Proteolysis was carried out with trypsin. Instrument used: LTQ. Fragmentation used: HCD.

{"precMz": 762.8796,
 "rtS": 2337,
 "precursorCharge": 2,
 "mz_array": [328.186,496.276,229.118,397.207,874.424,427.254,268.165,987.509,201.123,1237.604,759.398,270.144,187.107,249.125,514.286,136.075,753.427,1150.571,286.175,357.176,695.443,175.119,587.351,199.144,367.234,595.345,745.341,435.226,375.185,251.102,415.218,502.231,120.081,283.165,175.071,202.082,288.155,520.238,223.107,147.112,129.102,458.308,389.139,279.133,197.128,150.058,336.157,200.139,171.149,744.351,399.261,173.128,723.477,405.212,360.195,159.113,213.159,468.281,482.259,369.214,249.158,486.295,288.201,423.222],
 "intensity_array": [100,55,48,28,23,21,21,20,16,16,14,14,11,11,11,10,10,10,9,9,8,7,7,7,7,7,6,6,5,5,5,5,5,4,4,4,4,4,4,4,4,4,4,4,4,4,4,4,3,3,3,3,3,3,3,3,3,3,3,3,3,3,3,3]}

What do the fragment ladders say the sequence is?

Precursor m/z 762.8796 at 2+ works out to 1523.745 Da neutral mass.

y series, C-terminal end first, starting from the mass of water plus a proton (19.018):
y1 175.119: +156.101 = R
y2 288.201: +113.082 = L/I
y4 458.308: +170.107 = a gap that could be A + V, or G + L/I
y5 587.351: +129.043 = E
y7 759.398: +172.047 = a gap that could be D + G
y8 874.424: +115.026 = D
y9 987.509: +113.085 = L/I
y10 1150.571: +163.062 = Y
y11 1237.604: +87.033 = S
Delta (MH+ - last y): 287.15 = a gap that could be M + R

b series from the N-terminal end, starting value H+ (1.007):
b2 175.071: +174.064 = a gap consistent with S + S
b3 288.155: +113.084 = L/I
b4 375.185: +87.030 = S

From these steps alone: <174.064>LSYLD<172.047>E<170.107>LR. Each L may be isoleucine.

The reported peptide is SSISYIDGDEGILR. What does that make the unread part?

SS accounts for the 174.064 gap (calc. 174.064).
GD accounts for the 172.047 gap (calc. 172.048).
GI accounts for the 170.107 gap (calc. 170.106).
Whole peptide: calculated 1523.747 Da, measured 1523.745.

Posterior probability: 99%
Peaks accounted for:
mz,ion
175.119,y1
288.201,y2
458.308,y4
587.351,y5
759.398,y7
874.424,y8
987.509,y9
1150.571,y10
1237.604,y11
175.071,b2
288.155,b3
375.185,b4
270.144,b3-H2O
357.176,b4-H2O
520.238,b5-H2O
136.075,immonium Y